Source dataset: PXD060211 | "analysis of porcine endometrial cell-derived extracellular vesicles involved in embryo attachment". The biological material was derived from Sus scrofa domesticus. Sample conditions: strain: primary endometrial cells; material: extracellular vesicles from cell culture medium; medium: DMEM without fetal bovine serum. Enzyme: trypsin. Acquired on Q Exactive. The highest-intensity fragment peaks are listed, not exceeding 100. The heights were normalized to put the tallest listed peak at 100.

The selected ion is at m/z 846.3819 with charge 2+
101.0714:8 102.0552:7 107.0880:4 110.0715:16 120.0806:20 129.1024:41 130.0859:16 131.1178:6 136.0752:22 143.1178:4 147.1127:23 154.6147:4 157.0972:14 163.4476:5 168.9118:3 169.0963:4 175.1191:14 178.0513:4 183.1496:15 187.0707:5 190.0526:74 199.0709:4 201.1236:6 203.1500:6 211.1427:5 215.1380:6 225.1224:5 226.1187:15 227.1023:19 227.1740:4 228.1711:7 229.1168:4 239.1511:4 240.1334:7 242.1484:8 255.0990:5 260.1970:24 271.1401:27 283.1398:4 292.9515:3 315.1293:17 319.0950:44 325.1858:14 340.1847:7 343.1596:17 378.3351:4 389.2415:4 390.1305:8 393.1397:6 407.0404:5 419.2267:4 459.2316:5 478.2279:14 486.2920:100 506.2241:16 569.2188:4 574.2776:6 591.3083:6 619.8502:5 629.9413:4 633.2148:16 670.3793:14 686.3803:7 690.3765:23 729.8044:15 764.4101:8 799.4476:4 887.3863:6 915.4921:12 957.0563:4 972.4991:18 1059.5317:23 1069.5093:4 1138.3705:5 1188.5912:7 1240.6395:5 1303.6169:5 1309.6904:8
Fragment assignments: y1 = 147.1127, y2 = 260.1970, y3 = 389.2415, y4 = 486.2920, y6 = 690.3765, y8 = 915.4921, y9 = 972.4991, y10 = 1059.5317, y11 = 1188.5912, b1 = 190.0526, b2 = 319.0950, b3 = 390.1305, b5 = 633.2148, y1-18 = 129.1024, y1-17 = 130.0859, b2-64 = 255.0990, b5-64 = 569.2188, PQ internal = 226.1187, PE internal = 227.1023, GPQ internal = 283.1398, EAN internal = 315.1293, PEL internal = 340.1847, immonium Q = 101.0714, immonium E = 102.0552, immonium F = 120.0806
Top candidate: [Acetyl]-M[Oxidation]EANESGPQGFPELK [99%]
Modified residues: acetylation on the N-terminus and oxidation on M1
Molecular formula: C72H110N18O27S
Share of listed intensity explained: 57%
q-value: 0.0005